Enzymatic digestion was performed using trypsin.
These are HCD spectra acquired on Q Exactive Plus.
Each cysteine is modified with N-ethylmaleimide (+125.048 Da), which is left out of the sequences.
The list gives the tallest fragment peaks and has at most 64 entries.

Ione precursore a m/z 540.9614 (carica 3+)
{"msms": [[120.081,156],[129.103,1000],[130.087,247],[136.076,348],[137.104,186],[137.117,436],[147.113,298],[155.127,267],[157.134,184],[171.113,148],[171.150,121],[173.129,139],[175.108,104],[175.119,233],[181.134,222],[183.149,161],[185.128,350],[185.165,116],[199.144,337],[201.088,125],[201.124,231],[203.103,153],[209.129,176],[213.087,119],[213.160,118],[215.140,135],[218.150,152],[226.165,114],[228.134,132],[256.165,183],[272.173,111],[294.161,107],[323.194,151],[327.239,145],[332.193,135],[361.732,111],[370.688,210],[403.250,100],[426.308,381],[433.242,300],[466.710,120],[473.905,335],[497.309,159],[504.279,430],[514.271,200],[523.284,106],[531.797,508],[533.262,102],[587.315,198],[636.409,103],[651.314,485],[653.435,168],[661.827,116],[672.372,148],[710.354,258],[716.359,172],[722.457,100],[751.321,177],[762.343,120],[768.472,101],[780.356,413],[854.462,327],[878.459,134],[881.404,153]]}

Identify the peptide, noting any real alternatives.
{"KVVVLNSTEM[Oxidation]ATNAK": "firm, 99%"}

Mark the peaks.
147.113 -> y1; 218.150 -> y2; 332.193 -> y3; 433.242 -> y4; 504.279 -> y5; 651.314 -> y6; 780.356 -> y7; 881.404 -> y8; 327.239 -> b3; 426.308 -> b4; 653.435 -> b6; 129.103 -> y1-H2O; 130.087 -> y1-NH3; 201.124 -> y2-NH3; 587.315 -> y6-CH4SO; 716.359 -> y7-CH4SO; 762.343 -> y7-H2O; 636.409 -> b6-NH3; 722.457 -> b7-H2O; 361.732 -> b7-H2O^2+

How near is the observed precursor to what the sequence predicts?
Expected m/z 540.9590; deviation +4.4 ppm.

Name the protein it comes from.
LD45607p (CG31879, Q7KTG0), residues 532 to 546.

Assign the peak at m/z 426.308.
You are looking at b4 at m/z 426.308, which corresponds to the first 4 residues (KVVV), charge 1+.